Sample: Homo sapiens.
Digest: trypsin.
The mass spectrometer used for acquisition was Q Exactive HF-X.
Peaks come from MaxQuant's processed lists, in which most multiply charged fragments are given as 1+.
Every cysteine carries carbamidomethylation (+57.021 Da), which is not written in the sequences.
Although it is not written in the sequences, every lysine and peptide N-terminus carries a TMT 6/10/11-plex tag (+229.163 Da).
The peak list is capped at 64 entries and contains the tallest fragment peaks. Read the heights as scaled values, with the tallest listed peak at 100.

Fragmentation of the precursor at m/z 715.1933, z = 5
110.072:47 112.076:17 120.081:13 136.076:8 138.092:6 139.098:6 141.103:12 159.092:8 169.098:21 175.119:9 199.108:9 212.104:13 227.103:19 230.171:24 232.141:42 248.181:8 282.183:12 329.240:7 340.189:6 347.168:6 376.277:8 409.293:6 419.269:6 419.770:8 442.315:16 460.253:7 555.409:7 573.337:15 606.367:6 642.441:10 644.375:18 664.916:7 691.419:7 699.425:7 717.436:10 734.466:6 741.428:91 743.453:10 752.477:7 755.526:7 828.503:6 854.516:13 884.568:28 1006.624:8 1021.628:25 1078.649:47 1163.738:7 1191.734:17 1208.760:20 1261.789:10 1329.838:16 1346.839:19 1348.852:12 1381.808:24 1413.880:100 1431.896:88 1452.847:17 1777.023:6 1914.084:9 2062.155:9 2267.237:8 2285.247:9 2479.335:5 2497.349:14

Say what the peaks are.
175.119 y1 | 232.141 y2 | 347.168 y3 | 460.253 y4 | 573.337 y5 | 644.375 y6 | 741.428 y7 | 854.516 y8 | 329.240 b1 | 555.409 b3 | 642.441 b4 | 755.526 b5 | 884.568 b6 | 1021.628 b7 | 1078.649 b8 | 1191.734 b9 | 1163.738 a9 | 141.103 int(AP-CO) | 169.098 int(AP) | 199.108 int(PE-CO) | 212.104 int(PN) | 227.103 int(PE) | 282.183 int(IPA) | 340.189 int(PEI) | 110.072 H immonium | 120.081 F immonium | 159.092 W immonium | 230.171 tag ion

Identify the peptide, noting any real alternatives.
{"VLLSLEHGLWAPNLHFHSPNPEIPALLDGR": "99%"}